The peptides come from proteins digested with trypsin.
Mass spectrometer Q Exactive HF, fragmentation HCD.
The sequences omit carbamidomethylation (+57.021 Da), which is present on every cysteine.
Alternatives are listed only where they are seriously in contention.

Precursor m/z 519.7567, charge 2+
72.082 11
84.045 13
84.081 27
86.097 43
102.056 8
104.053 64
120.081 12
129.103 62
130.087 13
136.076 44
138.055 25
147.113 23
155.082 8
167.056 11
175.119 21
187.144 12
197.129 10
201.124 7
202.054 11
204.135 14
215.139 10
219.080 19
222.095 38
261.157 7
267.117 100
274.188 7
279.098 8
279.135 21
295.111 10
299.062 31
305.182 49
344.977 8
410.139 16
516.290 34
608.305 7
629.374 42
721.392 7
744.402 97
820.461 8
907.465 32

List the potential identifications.
MYDINQVR
Match probability: 0.99
Alternative assignments: -

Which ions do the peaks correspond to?
a2 267.12
y6 744.40
immonium M 104.05
immonium Y 136.08
immonium L/I 86.10
y5 629.37
y4 516.29
y7 907.47
y1 175.12
b3 410.14
immonium Q-17 84.05
immonium V 72.08
b2 295.11
YD internal 279.10
y2 274.19